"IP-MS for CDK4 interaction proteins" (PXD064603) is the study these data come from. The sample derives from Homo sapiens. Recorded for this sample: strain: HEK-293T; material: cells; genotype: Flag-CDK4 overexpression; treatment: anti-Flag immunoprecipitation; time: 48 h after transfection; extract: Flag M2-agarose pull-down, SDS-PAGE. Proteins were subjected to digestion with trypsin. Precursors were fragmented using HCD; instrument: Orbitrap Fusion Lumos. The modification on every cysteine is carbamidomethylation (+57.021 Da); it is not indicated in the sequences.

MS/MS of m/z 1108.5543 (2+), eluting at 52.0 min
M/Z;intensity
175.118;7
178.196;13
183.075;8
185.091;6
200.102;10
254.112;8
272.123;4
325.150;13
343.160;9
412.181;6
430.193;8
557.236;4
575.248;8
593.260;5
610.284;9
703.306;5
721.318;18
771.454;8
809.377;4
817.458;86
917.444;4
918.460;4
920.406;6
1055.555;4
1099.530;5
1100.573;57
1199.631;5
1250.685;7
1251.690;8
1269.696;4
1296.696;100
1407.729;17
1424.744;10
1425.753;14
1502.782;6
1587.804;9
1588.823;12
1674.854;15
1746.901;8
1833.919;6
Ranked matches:
* AQPSSASYQPVPADPFAIVS[Formyl]R | 35%
Ions assigned: 175.118: y1 | 183.075: b2-17 | 185.091: int PS | 200.102: b2 | 254.112: int PSS-18 | 272.123: int PSS | 343.160: int PSSA | 430.193: int PSSAS | 817.458: y7 | 920.406: b9 | 1099.530: precursor-18^2+ | 1100.573: y10 | 1199.631: y11 | 1296.696: y12 | 1407.729: y13-17 | 1424.744: y13 | 1425.753: y13 iso1 | 1587.804: y14 | 1674.854: y15